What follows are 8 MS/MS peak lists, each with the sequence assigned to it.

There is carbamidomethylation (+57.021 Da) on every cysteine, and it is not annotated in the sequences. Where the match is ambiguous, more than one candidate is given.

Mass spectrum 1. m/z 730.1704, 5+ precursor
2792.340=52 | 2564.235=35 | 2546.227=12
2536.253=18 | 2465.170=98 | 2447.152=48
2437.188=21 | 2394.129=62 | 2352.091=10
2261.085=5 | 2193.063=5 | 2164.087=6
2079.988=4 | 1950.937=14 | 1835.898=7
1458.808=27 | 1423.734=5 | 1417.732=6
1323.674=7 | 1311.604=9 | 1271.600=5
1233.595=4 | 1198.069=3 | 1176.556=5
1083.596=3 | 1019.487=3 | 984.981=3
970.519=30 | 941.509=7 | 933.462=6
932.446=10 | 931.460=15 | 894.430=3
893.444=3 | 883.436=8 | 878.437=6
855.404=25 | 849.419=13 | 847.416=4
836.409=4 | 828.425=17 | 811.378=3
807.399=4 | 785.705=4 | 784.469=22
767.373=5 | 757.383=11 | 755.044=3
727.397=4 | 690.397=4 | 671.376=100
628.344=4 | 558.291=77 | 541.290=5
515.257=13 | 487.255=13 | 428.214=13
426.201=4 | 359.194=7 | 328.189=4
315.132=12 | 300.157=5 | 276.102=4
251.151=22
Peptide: HLFTSESVSEGHPDKIADQISDAVLDAILAQDPK
Reliability: high
Competing matches: nothing close
Calculated mass: 3645.8162 Da | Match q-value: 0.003 | Neutral mass: 3645.816 Da
Ions assigned: {"y(3)": 359.194, "y(4)": 487.255, "y(5)": 558.291, "y(6)": 671.376, "y(7)": 784.469, "y(9)": 970.519, "y(10)": 1083.596, "b(2)": 251.151, "b(12)": 1311.604, "b(17)": 1835.898, "b(18)": 1950.937, "b(22)": 2394.129, "b(23)": 2465.170, "b(24)": 2564.235, "b(26)": 2792.340, "b(26)^3": 931.460, "b(8)-H2O": 883.436, "b(21)-H2O": 2261.085, "b(23)-H2O": 2447.152, "b(24)-H2O": 2546.227, "a(23)": 2437.188, "a(24)": 2536.253, "int(IAD)": 300.157, "int(ADQ)": 315.132, "int(VLD)": 328.189, "int(IADQ)": 428.214}

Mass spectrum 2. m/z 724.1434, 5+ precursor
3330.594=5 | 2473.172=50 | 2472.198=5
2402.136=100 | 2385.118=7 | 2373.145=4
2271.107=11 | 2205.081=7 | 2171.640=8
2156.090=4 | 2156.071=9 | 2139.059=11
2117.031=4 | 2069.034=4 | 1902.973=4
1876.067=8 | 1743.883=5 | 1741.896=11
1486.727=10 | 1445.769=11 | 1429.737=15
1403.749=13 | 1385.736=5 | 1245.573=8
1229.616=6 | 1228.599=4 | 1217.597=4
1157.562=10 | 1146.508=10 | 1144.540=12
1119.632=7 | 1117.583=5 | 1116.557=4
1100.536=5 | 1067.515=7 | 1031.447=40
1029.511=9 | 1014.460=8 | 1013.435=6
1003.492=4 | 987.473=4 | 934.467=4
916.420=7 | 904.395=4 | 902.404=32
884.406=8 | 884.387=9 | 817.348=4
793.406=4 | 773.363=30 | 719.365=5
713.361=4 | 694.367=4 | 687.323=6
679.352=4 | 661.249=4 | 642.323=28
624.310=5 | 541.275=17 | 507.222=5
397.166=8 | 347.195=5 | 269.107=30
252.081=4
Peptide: MHQFDKVEMVQIVRPETSMDALEEMTGHAEK
Reliability: very high
Competing matches: nothing close
Calculated mass: 3615.6830 Da | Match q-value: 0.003 | Neutral mass: 3615.681 Da
Ions assigned: {"y(3)": 347.195, "y(5)": 541.275, "y(6)": 642.323, "y(7)": 773.363, "y(8)": 902.404, "y(9)": 1031.447, "y(10)": 1144.540, "b(2)": 269.107, "b(3)": 397.166, "b(9)": 1146.508, "b(10)": 1245.573, "b(11)^2": 687.323, "b(12)": 1486.727, "b(13)^2": 793.406, "b(14)": 1741.896, "b(17)": 2069.034, "b(18)": 2156.071, "b(18)^3": 719.365, "b(20)": 2402.136, "b(21)": 2473.172, "y(6)-H2O": 624.310, "y(8)-H2O": 884.387, "y(9)-H2O": 1013.435, "y(9)-H2O^2": 507.222, "y(29)-H2O": 3330.594, "b(18)-NH3": 2139.059, "b(20)-NH3": 2385.118, "a(10)": 1217.597, "int(PETSMD)": 661.249}

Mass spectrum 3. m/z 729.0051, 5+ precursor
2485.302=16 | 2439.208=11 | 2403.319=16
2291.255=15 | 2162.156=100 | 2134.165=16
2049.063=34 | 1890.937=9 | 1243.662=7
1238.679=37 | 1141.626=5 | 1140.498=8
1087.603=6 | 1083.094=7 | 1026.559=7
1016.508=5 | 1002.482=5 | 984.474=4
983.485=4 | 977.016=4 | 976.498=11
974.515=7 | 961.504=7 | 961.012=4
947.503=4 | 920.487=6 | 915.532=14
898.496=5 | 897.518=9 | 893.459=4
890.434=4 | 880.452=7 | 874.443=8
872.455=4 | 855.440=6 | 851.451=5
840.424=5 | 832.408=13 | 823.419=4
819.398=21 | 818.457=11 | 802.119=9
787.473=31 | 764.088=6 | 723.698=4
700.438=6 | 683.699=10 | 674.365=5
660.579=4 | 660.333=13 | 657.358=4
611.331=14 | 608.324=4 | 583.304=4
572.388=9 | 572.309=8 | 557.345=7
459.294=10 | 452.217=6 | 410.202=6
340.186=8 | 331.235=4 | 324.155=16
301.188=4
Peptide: LKPLELTQTHWVTLHNIHQLPPEQSQIQLAK
Reliability: high
Competing matches: nothing close
Calculated mass: 3639.9889 Da | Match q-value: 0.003 | Neutral mass: 3639.989 Da
Ions assigned: {"y(3)": 331.235, "y(4)": 459.294, "y(5)": 572.388, "y(6)": 700.438, "y(7)": 787.473, "y(8)": 915.532, "y(10)": 1141.626, "y(11)": 1238.679, "b(11)^2": 674.365, "b(19)^3": 764.088, "b(20)": 2403.319, "y(8)-H2O": 897.518, "y(8)-NH3": 898.496, "y(9)-H2O": 1026.559, "y(11)-NH3^2": 611.331, "int(PPE)": 324.155, "int(PLE)": 340.186, "int(PPEQ)": 452.217}

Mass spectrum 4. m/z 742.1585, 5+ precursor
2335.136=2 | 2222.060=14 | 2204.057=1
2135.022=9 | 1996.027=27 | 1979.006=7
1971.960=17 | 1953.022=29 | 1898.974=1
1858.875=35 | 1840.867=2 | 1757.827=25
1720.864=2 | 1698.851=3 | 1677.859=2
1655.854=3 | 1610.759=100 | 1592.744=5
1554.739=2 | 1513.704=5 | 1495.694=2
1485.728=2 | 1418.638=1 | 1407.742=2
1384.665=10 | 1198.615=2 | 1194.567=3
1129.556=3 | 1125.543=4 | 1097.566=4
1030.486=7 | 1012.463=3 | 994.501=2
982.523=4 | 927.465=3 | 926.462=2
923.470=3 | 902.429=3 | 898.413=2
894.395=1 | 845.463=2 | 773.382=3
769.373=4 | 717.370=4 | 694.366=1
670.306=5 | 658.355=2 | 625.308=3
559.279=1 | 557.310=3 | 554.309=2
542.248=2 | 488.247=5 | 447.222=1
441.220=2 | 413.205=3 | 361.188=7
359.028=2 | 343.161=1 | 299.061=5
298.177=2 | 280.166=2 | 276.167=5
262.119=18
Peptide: FNVPVTDEQVENLSYITFPEGSEEHKYLHER
Reliability: very high
Competing matches: nothing close
Calculated mass: 3705.7587 Da | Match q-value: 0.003 | Neutral mass: 3705.756 Da
Ions assigned: {"y(3)": 441.220, "y(4)": 554.309, "y(5)": 717.370, "y(6)": 845.463, "y(7)": 982.523, "y(11)": 1384.665, "y(12)": 1513.704, "y(13)": 1610.759, "y(14)": 1757.827, "y(15)": 1858.875, "y(16)": 1971.960, "y(17)": 2135.022, "y(18)": 2222.060, "y(19)": 2335.136, "b(2)": 262.119, "b(3)": 361.188, "b(5)": 557.310, "b(6)": 658.355, "b(7)": 773.382, "b(8)": 902.429, "b(9)": 1030.486, "b(10)": 1129.556, "b(13)": 1485.728, "y(13)-H2O": 1592.744, "y(15)-H2O": 1840.867, "y(18)-H2O": 2204.057, "b(14)-H2O": 1554.739, "int(PVT-H2O)": 280.166, "int(PVT)": 298.177, "int(VEN)": 343.161, "int(PVTD)": 413.205, "int(PVTDE)": 542.248, "int(PVTDEQ)": 670.306}

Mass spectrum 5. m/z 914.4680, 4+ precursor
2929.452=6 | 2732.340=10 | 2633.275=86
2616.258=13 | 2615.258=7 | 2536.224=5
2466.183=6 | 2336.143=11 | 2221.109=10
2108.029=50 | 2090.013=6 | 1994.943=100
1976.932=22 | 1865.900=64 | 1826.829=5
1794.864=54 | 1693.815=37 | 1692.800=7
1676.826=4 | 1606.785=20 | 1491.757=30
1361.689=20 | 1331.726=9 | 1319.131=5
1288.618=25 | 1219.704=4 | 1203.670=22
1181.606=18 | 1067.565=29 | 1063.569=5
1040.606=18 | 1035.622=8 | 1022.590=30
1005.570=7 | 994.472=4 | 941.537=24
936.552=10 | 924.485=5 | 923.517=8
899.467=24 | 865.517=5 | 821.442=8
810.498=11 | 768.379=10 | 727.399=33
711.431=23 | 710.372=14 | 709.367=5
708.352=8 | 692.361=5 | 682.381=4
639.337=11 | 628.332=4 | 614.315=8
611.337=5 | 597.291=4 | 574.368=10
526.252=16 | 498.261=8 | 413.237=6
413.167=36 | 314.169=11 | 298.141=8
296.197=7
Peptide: LAEVSNLPVVPAEDLIEATSDCGAYVMVHSALKR
Reliability: very high
Competing matches: nothing close
Calculated mass: 3653.8433 Da | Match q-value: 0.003 | Neutral mass: 3653.843 Da
Ions assigned: {"y(5)": 574.368, "y(6)": 711.431, "y(7)": 810.498, "y(8)": 941.537, "y(9)": 1040.606, "y(10)": 1203.670, "y(12)": 1331.726, "y(13)": 1491.757, "y(14)": 1606.785, "y(15)": 1693.815, "y(16)": 1794.864, "y(17)": 1865.900, "y(18)": 1994.943, "y(19)": 2108.029, "y(20)": 2221.109, "y(21)": 2336.143, "y(23)": 2536.224, "y(24)": 2633.275, "y(25)": 2732.340, "b(3)": 314.169, "b(4)": 413.237, "b(6)": 614.315, "b(7)": 727.399, "b(9)": 923.517, "b(10)": 1022.590, "b(25)": 2615.258, "b(32)^2": 1676.826, "y(18)-H2O": 1976.932, "y(19)-H2O": 2090.013, "y(24)-NH3": 2616.258, "b(6)-NH3": 597.291, "b(7)-NH3": 710.372, "b(10)-NH3": 1005.570, "int(PVV)": 296.197, "int(PAE)": 298.141, "int(PAED)": 413.167, "int(PAEDL)": 526.252, "int(PAEDLI)": 639.337}

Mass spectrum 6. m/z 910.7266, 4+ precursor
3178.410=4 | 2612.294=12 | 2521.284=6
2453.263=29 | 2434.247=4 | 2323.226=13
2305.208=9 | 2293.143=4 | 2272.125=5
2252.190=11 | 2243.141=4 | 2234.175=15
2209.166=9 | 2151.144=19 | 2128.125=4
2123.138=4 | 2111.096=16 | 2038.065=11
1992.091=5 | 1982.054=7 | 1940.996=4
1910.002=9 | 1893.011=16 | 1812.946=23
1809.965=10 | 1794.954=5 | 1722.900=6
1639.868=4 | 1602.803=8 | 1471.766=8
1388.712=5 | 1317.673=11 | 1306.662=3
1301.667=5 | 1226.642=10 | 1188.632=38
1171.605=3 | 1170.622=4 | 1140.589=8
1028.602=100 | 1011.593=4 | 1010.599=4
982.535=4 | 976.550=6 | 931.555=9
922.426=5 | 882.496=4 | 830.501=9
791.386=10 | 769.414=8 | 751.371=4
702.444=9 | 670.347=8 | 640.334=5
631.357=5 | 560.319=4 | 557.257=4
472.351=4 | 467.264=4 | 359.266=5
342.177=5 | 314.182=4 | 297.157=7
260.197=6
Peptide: GNAVGLSLGFSHPVEHPLPAGITAECPTQTEIVLK
Reliability: very high
Competing matches: nothing close
Calculated mass: 3638.8767 Da | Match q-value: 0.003 | Neutral mass: 3638.877 Da
Ions assigned: {"y(2)": 260.197, "y(3)": 359.266, "y(4)": 472.351, "y(6)": 702.444, "y(7)": 830.501, "y(8)": 931.555, "y(9)": 1028.602, "y(10)": 1188.632, "y(11)": 1317.673, "y(12)": 1388.712, "b(4)": 342.177, "b(9)": 769.414, "b(12)": 1140.589, "b(16)": 1602.803, "b(18)": 1812.946, "b(19)": 1910.002, "b(21)": 2038.065, "b(22)": 2151.144, "b(23)": 2252.190, "b(24)": 2323.226, "b(25)^2": 1226.642, "b(26)": 2612.294, "b(26)^2": 1306.662, "y(9)-H2O": 1010.599, "y(10)-H2O": 1170.622, "y(10)-NH3": 1171.605, "y(13)-H2O": 1471.766, "y(17)-H2O": 1809.965, "b(18)-H2O": 1794.954, "b(23)-H2O": 2234.175, "b(24)-H2O": 2305.208, "b(25)-H2O": 2434.247, "a(4)": 314.182, "a(22)": 2123.138, "int(PTQTE)": 557.257, "int(PTQTEI)": 670.347, "y(9)-H2O M+1": 1011.593}

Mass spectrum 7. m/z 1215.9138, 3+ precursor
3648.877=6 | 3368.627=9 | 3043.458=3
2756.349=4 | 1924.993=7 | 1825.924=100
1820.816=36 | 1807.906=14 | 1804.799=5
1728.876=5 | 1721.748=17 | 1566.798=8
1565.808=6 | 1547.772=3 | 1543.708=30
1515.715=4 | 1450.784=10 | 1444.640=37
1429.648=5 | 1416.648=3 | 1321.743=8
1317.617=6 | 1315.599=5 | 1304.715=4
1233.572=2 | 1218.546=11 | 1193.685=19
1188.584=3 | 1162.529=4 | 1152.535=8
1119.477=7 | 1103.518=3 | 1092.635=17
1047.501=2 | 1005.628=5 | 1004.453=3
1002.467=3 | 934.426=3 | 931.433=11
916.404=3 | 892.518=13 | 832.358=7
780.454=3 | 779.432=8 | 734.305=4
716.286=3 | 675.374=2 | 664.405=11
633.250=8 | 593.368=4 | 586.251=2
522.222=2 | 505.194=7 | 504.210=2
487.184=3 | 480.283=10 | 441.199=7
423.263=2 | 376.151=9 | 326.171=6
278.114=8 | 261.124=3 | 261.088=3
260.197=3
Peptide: YNPEVDTAPHSAFYEVPYDEQTSLLDALGYIK
Reliability: very high
Competing matches: nothing close
Calculated mass: 3644.7199 Da | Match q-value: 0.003 | Neutral mass: 3644.720 Da
Ions assigned: {"y(2)": 260.197, "y(3)": 423.263, "y(4)": 480.283, "y(5)": 593.368, "y(6)": 664.405, "y(7)": 779.432, "y(8)": 892.518, "y(10)": 1092.635, "y(11)": 1193.685, "y(12)": 1321.743, "y(13)": 1450.784, "y(14)": 1565.808, "y(15)": 1728.876, "y(16)": 1825.924, "y(17)": 1924.993, "y(24)": 2756.349, "y(27)": 3043.458, "y(30)": 3368.627, "b(2)": 278.114, "b(4)": 504.210, "b(13)": 1429.648, "b(15)": 1721.748, "b(16)": 1820.816, "y(12)-NH3": 1304.715, "y(16)-H2O": 1807.906, "b(2)-NH3": 261.088, "b(4)-NH3": 487.184, "b(5)-NH3": 586.251, "int(PY)": 261.124, "int(PEV)": 326.171, "int(PYD)": 376.151, "int(PEVD)": 441.199, "int(PYDE)": 505.194, "int(PYDEQ)": 633.250, "int(PYDEQT)": 734.305, "y(14) M+1": 1566.798}

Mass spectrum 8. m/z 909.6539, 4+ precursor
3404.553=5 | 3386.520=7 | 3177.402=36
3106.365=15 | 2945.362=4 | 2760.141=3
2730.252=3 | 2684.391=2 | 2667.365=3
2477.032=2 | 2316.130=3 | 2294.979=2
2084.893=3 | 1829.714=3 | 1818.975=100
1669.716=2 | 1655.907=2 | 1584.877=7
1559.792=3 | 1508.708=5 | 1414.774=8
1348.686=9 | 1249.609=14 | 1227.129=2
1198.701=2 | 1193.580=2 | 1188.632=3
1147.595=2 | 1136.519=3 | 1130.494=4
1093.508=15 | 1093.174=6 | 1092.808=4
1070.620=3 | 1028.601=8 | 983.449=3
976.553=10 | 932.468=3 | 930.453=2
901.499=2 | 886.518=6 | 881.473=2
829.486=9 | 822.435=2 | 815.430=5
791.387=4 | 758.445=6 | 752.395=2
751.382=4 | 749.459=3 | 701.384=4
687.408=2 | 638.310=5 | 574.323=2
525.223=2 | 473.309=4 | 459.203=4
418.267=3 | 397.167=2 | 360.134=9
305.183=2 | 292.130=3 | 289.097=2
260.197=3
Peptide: ACQVACSEWNDIRDEVGHCVGVYDNPADLSAK
Reliability: high
Competing matches: nothing close
Calculated mass: 3634.5875 Da | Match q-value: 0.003 | Neutral mass: 3634.586 Da
Ions assigned: {"y(3)": 305.183, "y(4)": 418.267, "y(7)": 701.384, "y(8)": 815.430, "y(9)": 930.453, "y(10)": 1093.508, "y(12)": 1249.609, "y(13)": 1348.686, "y(14)": 1508.708, "y(24)": 2730.252, "y(27)": 3106.365, "y(28)": 3177.402, "y(30)": 3404.553, "b(3)": 360.134, "b(4)": 459.203, "y(30)-H2O": 3386.520, "int(HCV)": 397.167}

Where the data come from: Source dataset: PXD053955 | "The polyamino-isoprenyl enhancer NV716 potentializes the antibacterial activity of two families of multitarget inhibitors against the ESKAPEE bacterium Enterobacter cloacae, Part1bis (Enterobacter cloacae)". The biological source of the sample is Enterobacter cloacae. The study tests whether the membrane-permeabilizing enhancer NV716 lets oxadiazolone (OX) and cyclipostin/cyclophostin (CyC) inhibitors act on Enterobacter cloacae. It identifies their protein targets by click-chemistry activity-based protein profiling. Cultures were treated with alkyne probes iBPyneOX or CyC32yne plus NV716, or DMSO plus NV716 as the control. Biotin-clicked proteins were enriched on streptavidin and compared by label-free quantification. Recorded for this sample: strain: ATCC 23355; material: cell lysate; extract: streptavidin enrichment of click-labelled proteins. Protease: trypsin. Spectra were acquired on Q Exactive Plus. These are deconvoluted peaks, so an ion of higher charge, the precursor included, can appear at its 1+ m/z.